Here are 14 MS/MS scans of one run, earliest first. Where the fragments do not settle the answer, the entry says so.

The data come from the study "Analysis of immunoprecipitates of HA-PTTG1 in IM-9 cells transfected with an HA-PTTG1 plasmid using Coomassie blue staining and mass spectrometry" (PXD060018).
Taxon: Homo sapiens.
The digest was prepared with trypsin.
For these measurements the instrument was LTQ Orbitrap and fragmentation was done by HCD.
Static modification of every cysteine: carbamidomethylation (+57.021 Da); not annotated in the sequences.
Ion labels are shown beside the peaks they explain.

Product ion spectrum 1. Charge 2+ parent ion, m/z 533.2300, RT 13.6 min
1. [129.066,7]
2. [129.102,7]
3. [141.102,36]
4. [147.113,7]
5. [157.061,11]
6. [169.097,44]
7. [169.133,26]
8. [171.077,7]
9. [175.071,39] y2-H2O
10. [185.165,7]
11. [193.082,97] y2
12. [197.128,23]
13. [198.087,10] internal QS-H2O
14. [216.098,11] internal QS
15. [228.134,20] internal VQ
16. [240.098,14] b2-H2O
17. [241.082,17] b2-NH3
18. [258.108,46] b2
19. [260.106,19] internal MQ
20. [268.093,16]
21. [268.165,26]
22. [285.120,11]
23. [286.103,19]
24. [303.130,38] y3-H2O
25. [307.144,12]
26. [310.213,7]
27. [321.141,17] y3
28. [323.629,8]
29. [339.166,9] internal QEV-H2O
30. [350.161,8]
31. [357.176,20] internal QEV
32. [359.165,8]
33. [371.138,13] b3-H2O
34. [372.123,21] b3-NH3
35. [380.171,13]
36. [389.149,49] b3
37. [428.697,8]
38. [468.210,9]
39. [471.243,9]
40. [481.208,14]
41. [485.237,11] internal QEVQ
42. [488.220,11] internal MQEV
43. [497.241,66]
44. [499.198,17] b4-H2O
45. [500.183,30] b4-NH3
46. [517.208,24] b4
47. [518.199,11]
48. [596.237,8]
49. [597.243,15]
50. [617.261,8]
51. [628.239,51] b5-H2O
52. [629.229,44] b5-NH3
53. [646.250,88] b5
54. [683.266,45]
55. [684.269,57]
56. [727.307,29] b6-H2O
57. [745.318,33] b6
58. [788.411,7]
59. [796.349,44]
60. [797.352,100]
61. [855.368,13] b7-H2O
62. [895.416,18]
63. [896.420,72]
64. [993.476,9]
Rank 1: QEMQEVQSS
Posterior probability: 0.99
Intensity explained: 50%; Backbone bonds with an ion: 6 of 8; Specificity: one end was not made by the enzyme

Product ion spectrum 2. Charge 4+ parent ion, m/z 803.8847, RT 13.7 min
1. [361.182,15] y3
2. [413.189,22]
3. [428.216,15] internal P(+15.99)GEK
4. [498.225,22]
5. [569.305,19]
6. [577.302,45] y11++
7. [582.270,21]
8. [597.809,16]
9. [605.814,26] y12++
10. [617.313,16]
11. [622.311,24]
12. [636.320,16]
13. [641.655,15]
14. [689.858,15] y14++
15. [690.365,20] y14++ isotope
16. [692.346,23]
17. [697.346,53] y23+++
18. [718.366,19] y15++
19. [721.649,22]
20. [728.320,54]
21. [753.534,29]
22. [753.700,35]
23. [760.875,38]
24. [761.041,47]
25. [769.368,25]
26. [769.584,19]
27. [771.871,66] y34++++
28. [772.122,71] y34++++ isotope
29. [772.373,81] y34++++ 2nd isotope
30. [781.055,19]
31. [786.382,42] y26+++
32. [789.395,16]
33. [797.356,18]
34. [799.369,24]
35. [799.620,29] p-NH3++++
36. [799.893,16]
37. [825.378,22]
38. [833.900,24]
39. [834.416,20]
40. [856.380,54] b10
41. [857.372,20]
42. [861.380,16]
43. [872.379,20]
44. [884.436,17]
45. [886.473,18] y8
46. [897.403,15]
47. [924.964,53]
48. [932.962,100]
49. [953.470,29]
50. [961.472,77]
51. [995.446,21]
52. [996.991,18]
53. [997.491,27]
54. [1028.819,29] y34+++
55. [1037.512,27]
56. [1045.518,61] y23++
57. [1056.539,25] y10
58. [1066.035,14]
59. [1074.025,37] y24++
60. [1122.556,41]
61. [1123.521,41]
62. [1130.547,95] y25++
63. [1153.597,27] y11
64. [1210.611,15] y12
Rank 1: GAP(+15.99)GEKGEGGPP(+15.99)GVAGP(+15.99)P(+15.99)GGSGPAGPP(+15.99)GP(+15.99)QGVKGER
Posterior probability: 0.25
Alternatives: GAP(+15.99)GEKGEGGP(+15.99)P(+15.99)GVAGPP(+15.99)GGSGPAGPP(+15.99)GP(+15.99)QGVKGER (confidence 0.10); something unlisted (confidence 0.65)

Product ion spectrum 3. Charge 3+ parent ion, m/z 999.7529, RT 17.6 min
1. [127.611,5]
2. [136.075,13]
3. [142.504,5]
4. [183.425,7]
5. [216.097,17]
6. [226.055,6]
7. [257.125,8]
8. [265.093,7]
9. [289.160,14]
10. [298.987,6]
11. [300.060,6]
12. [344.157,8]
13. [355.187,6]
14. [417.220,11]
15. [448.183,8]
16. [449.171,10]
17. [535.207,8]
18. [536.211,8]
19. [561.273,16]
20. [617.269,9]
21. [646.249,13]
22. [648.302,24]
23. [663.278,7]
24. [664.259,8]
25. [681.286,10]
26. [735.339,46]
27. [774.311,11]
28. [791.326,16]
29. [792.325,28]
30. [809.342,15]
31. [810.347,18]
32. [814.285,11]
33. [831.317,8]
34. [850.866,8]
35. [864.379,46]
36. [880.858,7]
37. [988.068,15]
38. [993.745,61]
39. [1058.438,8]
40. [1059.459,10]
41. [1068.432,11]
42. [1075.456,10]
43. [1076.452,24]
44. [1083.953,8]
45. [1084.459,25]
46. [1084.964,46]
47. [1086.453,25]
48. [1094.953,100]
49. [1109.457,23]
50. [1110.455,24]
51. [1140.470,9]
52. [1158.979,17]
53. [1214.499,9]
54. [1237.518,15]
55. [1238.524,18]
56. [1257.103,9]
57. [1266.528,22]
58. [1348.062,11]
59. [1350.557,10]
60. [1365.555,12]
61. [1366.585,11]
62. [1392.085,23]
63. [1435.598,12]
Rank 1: no reliable match

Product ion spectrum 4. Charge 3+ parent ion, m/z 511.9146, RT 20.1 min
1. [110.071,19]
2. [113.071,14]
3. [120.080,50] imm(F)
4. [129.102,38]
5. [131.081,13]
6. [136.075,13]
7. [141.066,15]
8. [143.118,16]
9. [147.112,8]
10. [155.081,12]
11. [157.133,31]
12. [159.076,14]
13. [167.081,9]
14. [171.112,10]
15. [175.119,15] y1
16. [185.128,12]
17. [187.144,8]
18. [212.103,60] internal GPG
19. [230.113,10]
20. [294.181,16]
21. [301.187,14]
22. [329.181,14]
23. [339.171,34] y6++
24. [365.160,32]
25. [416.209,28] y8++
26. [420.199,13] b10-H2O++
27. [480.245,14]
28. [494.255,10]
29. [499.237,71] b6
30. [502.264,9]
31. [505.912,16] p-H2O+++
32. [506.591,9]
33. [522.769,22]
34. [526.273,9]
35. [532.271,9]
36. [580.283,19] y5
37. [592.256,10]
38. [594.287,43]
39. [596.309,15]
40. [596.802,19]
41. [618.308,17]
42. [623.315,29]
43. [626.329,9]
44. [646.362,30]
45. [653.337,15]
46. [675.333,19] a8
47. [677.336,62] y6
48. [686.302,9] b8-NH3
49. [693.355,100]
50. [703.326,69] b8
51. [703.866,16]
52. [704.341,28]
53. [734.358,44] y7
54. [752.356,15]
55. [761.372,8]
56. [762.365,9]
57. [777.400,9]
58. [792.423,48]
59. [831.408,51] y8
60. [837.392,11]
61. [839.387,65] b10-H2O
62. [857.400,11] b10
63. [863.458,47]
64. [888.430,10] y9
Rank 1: RGGGGNFGPGPGSNFR
Posterior probability: 0.90
Intensity explained: 42%; Backbone bonds with an ion: 7 of 15; Specificity: one end was not made by the enzyme

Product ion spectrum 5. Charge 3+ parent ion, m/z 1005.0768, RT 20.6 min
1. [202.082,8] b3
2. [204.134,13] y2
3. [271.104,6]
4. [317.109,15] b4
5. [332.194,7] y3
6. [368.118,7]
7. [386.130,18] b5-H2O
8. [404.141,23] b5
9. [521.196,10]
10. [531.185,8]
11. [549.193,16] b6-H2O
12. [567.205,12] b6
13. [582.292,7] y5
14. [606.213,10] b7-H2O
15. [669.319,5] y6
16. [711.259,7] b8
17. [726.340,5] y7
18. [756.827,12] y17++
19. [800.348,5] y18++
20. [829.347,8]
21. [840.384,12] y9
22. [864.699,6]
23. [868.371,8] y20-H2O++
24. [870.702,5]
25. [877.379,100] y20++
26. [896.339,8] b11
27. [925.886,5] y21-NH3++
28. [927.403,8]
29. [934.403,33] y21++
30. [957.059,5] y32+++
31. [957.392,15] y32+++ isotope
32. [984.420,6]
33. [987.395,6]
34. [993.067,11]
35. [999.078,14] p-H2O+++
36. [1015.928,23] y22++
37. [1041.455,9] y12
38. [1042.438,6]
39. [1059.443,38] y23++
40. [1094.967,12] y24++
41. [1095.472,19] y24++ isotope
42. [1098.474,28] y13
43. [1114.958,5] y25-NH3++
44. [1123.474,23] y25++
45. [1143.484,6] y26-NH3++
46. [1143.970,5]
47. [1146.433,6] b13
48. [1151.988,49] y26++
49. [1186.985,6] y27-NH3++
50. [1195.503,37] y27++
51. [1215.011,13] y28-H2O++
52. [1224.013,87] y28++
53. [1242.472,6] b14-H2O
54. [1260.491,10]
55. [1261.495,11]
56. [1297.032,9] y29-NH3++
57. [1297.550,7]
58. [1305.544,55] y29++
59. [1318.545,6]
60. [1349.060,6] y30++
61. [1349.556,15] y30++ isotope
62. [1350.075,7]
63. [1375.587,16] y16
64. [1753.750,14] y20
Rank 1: SGGN(+0.98)SYGSGGASYNPGSHGGYGGGSGGGSSYQGK
Posterior probability: 0.98
Intensity explained: 86%; Backbone bonds with an ion: 24 of 33

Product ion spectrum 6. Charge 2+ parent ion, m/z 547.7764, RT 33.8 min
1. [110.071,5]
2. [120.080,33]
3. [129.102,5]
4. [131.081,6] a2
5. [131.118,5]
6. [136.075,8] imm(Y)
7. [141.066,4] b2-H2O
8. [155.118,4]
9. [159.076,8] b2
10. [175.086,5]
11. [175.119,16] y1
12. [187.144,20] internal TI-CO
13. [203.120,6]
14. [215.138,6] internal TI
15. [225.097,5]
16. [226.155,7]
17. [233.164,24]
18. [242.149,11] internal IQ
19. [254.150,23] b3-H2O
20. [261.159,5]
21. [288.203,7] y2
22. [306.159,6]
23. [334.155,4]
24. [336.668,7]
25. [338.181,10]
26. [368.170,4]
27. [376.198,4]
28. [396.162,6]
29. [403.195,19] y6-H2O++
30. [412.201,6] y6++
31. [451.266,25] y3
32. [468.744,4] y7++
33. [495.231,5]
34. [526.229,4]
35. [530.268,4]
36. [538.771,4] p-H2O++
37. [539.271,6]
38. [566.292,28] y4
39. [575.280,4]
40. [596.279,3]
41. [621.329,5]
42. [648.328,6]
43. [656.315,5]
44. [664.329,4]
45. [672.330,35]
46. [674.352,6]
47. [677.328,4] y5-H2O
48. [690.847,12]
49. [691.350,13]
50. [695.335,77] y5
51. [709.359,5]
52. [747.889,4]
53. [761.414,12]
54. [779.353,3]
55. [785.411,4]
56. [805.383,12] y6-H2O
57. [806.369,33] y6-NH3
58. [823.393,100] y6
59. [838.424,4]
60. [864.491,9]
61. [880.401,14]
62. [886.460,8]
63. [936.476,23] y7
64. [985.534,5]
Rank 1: GTIQEDYLR
Posterior probability: 0.99
Intensity explained: 58%; Backbone bonds with an ion: 7 of 8; Specificity: one end was not made by the enzyme

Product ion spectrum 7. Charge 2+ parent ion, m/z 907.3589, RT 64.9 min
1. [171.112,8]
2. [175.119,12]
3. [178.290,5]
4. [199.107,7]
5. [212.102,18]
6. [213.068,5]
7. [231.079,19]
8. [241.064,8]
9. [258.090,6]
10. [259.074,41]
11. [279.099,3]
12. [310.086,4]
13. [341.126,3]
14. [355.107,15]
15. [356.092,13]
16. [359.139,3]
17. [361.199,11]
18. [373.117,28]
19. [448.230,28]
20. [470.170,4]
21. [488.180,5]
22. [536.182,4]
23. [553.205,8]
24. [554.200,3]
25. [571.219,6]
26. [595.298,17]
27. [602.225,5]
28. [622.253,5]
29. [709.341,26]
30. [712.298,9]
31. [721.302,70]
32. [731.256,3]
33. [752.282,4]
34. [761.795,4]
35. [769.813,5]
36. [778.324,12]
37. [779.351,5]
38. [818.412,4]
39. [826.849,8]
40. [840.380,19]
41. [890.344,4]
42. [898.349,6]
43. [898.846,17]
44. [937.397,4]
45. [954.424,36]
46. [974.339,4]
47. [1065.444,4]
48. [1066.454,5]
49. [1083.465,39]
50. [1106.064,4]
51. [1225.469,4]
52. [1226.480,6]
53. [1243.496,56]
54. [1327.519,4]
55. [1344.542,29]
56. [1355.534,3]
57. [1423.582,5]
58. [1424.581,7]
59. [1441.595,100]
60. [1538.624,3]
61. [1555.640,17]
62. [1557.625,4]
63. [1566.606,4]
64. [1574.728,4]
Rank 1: unidentified

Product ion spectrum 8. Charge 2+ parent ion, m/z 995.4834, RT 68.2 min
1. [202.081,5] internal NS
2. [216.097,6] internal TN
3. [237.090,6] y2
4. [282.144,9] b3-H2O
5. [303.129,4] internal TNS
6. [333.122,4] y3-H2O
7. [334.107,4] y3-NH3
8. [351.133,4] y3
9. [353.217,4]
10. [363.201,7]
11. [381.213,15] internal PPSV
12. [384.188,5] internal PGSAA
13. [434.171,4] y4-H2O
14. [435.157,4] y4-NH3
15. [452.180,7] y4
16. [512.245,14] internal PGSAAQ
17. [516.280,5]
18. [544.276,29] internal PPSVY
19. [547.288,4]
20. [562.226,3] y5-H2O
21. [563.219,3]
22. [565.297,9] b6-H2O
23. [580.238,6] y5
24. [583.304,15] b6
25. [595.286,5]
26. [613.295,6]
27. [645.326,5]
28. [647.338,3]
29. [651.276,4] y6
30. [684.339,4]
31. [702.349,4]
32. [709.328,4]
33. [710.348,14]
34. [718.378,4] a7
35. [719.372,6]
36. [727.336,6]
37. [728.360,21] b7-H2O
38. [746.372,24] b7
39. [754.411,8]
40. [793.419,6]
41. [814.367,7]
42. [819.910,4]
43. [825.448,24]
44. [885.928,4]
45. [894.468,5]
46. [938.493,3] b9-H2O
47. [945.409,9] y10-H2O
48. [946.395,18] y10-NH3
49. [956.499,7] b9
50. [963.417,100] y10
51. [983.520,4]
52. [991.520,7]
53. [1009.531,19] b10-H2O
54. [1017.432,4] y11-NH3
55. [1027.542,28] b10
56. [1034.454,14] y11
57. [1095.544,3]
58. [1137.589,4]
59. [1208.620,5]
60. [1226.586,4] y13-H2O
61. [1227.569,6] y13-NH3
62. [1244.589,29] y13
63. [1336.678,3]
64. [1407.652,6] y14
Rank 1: TTPPSVYPLAPGSAAQTNSM
Posterior probability: 0.90
Intensity explained: 73%; Backbone bonds with an ion: 9 of 19; Specificity: one end was not made by the enzyme

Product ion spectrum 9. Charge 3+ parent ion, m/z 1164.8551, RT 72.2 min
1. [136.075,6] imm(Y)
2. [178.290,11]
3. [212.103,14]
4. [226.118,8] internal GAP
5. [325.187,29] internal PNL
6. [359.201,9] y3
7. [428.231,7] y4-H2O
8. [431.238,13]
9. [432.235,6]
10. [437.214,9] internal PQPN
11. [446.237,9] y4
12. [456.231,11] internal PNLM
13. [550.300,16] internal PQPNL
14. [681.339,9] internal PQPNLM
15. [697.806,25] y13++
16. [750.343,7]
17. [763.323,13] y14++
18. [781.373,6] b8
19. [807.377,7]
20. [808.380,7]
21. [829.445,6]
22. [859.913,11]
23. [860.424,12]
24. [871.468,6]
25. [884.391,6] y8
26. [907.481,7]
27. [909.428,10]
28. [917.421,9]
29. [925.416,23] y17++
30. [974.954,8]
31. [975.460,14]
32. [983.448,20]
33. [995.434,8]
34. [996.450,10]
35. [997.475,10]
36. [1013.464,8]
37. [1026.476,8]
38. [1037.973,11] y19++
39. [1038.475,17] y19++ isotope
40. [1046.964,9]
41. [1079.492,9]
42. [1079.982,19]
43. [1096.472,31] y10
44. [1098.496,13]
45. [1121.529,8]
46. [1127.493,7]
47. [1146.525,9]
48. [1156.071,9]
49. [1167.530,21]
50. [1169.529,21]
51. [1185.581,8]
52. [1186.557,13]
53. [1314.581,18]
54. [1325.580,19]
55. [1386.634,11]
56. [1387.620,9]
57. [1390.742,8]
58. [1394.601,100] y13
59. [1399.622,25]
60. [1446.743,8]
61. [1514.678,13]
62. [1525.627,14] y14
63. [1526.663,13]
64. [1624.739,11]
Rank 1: TEPGIGPEGNM(+15.99)STGAPQPNLMPSNPDSGMYSPSR picked at isotope +3
Posterior probability: 0.70
Alternatives: TEPGIGPEGN(+0.98)M(+15.99)STGAPQPNLMPSNPDSGMYSPSR picked at isotope +2 (confidence 0.05); TEP(+15.99)GIGPEGNMSTGAPQPNLMPSNPDSGMYSPSR picked at isotope +3 (confidence 0.05); something unlisted (confidence 0.20)

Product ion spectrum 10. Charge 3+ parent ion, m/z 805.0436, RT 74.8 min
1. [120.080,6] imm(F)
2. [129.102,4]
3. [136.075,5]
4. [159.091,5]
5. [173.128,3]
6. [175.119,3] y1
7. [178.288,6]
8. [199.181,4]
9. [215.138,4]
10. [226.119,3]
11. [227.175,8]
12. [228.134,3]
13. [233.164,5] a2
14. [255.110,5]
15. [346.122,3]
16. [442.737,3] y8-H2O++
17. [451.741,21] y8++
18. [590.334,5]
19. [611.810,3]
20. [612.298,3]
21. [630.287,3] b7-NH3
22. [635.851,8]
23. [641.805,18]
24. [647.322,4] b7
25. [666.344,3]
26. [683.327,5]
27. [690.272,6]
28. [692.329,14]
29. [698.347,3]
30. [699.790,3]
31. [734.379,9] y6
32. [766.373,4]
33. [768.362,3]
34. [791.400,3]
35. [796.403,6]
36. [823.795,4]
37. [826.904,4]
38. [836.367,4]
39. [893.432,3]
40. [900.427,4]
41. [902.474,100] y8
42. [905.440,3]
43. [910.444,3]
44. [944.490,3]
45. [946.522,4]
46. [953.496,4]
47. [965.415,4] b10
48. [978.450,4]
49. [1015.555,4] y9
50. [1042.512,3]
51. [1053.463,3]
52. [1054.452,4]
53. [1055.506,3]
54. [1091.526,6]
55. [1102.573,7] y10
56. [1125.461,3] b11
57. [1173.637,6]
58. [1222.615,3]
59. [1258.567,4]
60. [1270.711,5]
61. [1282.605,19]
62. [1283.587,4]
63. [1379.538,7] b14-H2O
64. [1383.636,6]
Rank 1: LFGNSGACSACGQSIPASELVMR picked at isotope +1
Posterior probability: 0.90
Intensity explained: 42%; Backbone bonds with an ion: 8 of 22

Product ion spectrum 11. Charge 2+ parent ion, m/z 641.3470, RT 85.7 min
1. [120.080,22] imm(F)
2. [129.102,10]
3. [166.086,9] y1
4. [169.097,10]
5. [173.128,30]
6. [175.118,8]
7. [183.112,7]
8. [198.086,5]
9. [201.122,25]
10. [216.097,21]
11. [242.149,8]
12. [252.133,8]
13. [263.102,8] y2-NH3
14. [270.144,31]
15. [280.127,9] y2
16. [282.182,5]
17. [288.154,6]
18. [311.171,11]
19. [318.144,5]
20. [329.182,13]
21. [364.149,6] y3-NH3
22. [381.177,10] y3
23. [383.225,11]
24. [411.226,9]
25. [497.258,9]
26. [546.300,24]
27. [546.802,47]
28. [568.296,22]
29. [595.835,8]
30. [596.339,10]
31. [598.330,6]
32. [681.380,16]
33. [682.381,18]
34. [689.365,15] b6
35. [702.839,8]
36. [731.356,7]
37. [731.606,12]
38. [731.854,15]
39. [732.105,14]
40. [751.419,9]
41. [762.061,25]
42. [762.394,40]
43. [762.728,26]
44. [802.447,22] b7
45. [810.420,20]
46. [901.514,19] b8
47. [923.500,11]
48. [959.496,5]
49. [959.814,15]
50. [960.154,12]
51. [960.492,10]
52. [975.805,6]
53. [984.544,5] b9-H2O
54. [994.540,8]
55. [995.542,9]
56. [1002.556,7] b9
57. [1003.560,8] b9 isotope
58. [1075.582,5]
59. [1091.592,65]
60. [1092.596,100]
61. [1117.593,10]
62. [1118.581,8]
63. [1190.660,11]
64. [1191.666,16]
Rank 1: KVSLTCLVTNF
Posterior probability: 0.90
Intensity explained: 14%; Backbone bonds with an ion: 5 of 10; Specificity: one end was not made by the enzyme

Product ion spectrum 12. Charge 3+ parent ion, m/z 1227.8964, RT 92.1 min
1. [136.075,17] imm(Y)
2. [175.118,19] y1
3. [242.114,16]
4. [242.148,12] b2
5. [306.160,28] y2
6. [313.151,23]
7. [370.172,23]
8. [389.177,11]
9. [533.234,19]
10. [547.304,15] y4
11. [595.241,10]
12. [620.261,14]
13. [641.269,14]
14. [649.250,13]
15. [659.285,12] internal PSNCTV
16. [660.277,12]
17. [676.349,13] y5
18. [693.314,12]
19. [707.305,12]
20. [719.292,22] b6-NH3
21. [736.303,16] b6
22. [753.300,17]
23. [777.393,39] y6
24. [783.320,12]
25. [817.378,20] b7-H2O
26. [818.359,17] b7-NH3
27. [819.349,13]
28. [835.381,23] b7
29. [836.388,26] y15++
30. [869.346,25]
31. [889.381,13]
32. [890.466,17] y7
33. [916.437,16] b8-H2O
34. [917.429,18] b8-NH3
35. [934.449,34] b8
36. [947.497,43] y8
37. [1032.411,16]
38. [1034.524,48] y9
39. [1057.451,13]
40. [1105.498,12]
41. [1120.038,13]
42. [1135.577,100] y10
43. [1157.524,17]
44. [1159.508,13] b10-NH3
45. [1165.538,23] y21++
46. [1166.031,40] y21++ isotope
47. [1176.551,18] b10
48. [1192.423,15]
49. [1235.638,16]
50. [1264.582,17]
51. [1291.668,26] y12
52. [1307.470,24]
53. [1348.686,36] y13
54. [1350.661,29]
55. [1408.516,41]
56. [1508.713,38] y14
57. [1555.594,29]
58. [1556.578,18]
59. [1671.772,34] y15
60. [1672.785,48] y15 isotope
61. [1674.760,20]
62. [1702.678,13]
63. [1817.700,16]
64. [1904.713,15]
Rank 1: QLSYDEVVNQSSPSNCTVYCGGVTSGLTEQLMR picked at isotope +2
Posterior probability: 0.90
Alternatives: QLSYDEVVNQSSPSN(+0.98)CTVYCGGVTSGLTEQLMR picked at isotope +1 (confidence 0.05)
Intensity explained: 59%; Backbone bonds with an ion: 19 of 32

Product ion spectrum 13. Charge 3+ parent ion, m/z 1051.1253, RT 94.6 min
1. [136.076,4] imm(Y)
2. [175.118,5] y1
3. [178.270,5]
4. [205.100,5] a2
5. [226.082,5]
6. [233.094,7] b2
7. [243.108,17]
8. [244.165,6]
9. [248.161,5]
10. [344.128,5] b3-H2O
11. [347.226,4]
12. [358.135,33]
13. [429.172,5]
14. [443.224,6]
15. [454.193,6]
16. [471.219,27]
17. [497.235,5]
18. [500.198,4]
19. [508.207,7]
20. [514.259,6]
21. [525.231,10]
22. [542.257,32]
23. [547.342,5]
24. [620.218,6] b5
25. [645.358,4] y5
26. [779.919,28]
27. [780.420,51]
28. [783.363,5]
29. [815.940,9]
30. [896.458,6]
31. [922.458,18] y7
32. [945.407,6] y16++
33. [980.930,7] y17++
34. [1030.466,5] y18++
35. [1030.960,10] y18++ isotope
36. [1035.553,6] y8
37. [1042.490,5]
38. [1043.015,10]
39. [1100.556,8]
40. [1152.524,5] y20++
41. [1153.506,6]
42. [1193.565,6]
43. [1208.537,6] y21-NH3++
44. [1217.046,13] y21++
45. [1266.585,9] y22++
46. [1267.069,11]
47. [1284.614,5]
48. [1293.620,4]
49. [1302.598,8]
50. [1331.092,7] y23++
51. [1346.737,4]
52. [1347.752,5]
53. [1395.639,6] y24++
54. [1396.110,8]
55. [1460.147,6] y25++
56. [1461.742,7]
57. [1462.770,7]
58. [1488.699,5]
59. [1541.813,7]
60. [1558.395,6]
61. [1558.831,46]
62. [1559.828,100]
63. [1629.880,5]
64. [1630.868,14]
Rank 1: MTEEEVEMLVAGH(+15.99)E(-18.01)DSNGCINYEELVR
Posterior probability: 0.35
Alternatives: something unlisted (confidence 0.65)

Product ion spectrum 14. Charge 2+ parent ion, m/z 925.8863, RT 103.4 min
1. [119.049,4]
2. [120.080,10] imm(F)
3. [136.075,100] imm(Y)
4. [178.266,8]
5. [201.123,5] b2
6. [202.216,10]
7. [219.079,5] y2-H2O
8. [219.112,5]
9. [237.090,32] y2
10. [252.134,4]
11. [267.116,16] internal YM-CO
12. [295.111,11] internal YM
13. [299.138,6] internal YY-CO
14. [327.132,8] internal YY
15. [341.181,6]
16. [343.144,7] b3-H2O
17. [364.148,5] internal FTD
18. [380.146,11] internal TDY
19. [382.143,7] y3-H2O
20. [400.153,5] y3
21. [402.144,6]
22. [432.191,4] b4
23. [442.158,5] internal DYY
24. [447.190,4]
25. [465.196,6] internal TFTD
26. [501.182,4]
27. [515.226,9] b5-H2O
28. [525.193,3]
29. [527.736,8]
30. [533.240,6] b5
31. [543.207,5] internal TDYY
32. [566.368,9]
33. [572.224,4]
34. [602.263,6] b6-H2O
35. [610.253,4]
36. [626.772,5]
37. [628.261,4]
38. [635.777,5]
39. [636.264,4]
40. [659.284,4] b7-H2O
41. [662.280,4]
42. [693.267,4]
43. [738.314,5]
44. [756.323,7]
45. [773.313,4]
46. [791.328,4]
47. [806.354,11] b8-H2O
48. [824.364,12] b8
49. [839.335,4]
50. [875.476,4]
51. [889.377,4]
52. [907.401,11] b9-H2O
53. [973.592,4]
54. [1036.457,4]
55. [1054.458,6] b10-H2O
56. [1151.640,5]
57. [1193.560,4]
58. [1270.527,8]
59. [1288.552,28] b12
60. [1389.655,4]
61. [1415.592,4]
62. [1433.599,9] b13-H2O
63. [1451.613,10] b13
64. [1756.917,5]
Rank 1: LSCATSGFTFTDYYMS
Posterior probability: 0.90
Intensity explained: 68%; Backbone bonds with an ion: 7 of 15; Specificity: one end was not made by the enzyme